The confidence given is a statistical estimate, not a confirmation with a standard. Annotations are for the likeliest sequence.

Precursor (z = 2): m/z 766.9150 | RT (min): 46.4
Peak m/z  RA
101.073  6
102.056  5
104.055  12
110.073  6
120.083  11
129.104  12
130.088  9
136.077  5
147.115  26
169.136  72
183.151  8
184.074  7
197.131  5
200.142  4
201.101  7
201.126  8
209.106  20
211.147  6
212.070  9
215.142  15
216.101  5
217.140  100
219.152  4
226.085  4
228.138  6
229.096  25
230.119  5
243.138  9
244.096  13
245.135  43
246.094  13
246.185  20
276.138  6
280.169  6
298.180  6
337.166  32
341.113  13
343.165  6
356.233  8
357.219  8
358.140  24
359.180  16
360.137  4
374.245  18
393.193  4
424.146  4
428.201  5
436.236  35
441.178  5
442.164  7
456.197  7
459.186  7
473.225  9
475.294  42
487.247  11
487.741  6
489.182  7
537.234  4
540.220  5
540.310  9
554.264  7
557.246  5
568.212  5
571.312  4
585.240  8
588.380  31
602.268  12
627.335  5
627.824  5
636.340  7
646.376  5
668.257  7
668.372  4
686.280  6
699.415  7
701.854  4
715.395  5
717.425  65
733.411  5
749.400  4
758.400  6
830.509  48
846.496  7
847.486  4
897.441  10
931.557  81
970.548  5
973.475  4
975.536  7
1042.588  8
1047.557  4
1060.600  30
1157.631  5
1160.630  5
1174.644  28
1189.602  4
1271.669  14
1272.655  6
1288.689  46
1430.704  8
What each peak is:
* 147.115 = y1 +K
* 246.185 = y2 +V
* 374.245 = y3 +Q
* 475.294 = y4 +T
* 588.380 = y5 +L
* 717.425 = y6 +E
* 830.509 = y7 +I
* 931.557 = y8 +T
* 1060.600 = y9 +E
* 1174.644 = y10 +N
* 1288.689 = y11 +N
* 245.135 = b2 +LM
* 359.180 = b3 +N
* 473.225 = b4 +N
* 602.268 = b5 +E
* 129.104 = y1-H2O
* 130.088 = y1-NH3
* 356.233 = y3-H2O
* 357.219 = y3-NH3
* 699.415 = y6-H2O
* 1042.588 = y9-H2O
* 1157.631 = y10-NH3
* 1271.669 = y11-NH3
* 636.340 = y11-NH3 2+
* 701.854 = y12-NH3 2+
* 456.197 = b4-NH3
* 585.240 = b5-NH3
* 217.140 = a2
* 758.400 = precursor-NH3 2+
* 197.131 = int TI-H2O
* 200.142 = int QV-CO
* 201.101 = int NN-CO
* 215.142 = int TI
* 216.101 = int NE-CO
* 226.085 = int NE-H2O
* 228.138 = int QV
* 229.096 = int NN
* 230.119 = int TQ
* 243.138 = int IE
* 244.096 = int NE
* 246.094 = int MN
* 358.140 = int NNE
* 360.137 = int MNN
* 459.186 = int NNET
* 489.182 = int MNNE
* 101.073 = immonium Q
* 102.056 = immonium E
* 104.055 = immonium M
Interpretation: LMNNETIELTQVK
Estimated confidence: confident, 99%
Mods: none
Calculated mass: 1531.7916 Da
Matched intensity: 66%
Order not shown by the fragments: L1-M2

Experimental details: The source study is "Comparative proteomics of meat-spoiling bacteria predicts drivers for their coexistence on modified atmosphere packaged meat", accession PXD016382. Recorded for this sample: material: bacterial cells; medium: meat simulation medium; time: exponential growth phase. Protein digestion was performed with trypsin. Acquisition details: instrument Q Exactive HF-X, fragmentation HCD.